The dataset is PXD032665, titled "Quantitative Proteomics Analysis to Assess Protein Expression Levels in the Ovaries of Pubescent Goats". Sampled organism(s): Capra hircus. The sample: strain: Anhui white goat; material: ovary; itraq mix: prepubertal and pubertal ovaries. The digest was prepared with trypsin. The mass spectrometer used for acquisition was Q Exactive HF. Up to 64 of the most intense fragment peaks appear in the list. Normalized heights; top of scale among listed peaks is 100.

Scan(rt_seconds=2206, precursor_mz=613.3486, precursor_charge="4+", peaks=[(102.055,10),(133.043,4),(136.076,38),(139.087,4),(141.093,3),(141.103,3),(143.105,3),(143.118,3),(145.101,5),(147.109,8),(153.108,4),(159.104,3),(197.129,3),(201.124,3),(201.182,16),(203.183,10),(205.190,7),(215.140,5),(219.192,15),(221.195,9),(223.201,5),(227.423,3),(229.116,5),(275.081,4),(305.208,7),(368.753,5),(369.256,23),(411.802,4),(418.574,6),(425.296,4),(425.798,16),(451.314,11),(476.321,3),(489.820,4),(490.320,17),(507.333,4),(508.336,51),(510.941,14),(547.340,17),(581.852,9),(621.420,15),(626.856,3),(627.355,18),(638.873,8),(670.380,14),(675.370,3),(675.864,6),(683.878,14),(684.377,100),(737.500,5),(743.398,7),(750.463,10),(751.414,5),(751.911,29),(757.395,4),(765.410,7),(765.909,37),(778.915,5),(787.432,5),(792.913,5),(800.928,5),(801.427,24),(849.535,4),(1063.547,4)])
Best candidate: [iTRAQ8plex]-K[iTRAQ8plex]LENC[Carbamidomethyl]NYAVELGK[iTRAQ8plex]
Confidence in the match: 90%
Close rivals: [iTRAQ8plex]-K[iTRAQ8plex]IENC[Carbamidomethyl]NYAVELGK[iTRAQ8plex] [10%]
Modified residues: an iTRAQ 8-plex tag on the N-terminus, an iTRAQ 8-plex tag on K1, carbamidomethylation on C5 and an iTRAQ 8-plex tag on K13
Precursor mass error: -4.7 ppm
Bonds covered: 12 of 12
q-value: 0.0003
Measured neutral mass: 2449.365 Da
Peak assignments (first sequence): {"b6^2": 684.377, "y2": 508.336, "Imm-Y": 136.076, "b7^2": 765.909, "b8^2": 801.427, "b1^2": 369.256, "b5^2": 627.355, "b4^2": 547.340, "b3^2": 490.320, "b2^2": 425.798, "y3": 621.420, "y1": 451.314, "Imm-E": 102.055, "y4": 750.463, "cleaved tag": 305.208, "b6-NH3^2": 675.864, "internal-VE": 229.116, "b1": 737.500, "b8-NH3^2": 792.913, "internal-NC[Carbamidomethyl]": 275.081, "y5": 849.535, "Imm-C(cam)": 133.043, "b7-NH3^2": 757.395, "b6-H2O^2": 675.370}